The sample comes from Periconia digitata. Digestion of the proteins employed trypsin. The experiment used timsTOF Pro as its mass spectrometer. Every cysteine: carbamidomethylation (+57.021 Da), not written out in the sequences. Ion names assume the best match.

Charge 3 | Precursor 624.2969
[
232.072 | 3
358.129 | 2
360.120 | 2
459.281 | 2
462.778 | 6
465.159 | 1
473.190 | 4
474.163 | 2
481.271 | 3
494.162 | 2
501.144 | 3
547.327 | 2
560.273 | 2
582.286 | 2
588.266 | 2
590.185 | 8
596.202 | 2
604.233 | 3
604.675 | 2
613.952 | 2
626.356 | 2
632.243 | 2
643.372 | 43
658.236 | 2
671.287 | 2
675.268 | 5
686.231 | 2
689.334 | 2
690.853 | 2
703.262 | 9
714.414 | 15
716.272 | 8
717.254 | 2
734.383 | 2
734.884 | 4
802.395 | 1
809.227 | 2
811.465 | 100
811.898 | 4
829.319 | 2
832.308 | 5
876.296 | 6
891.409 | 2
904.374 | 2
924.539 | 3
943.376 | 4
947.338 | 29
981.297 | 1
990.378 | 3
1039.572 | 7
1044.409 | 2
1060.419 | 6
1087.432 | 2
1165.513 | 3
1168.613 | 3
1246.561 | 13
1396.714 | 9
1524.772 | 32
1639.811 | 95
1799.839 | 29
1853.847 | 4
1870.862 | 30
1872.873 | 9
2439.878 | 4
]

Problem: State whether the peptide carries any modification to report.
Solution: No modifications to list.

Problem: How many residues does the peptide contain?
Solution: Residues: 18.

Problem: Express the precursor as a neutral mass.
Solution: 1869.869 Da, calculated as (m/z − 1.00728) × 3.

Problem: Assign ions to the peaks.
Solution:
b2	232.072
y4	459.281
y9++	462.778
int. PAPSK	481.271
b6	590.185
y6-NH3	626.356
y6	643.372
a7	675.268
b7	703.262
y7	714.414
y14++	734.383
y8	811.465
y16-NH3++	811.898
b8	832.308
y17-H2O++	891.409
y9	924.539
b9	947.338
y10	1039.572
b10	1060.419
y11	1168.613
y13	1396.714
y15	1524.772
y16	1639.811
y17	1799.839
precursor	1870.862

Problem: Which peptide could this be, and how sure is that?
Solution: ACDGADIEDLPAPSKPSK
Assignment confidence: 0.99
Alternative assignments: n/a

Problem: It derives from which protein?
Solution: BHLH domain-containing protein (PDIGIT_LOCUS12657, A0A9W4URL4), residues 363 to 380.

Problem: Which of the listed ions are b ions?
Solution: b2, b6, b7, b8, b9 and b10.

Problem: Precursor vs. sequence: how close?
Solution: The m/z calculates to 624.2999, so the error is -4.8 ppm.

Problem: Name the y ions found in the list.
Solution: y4, y6, y7, y8, y9, y10, y11, y13, y14, y15, y16 and y17.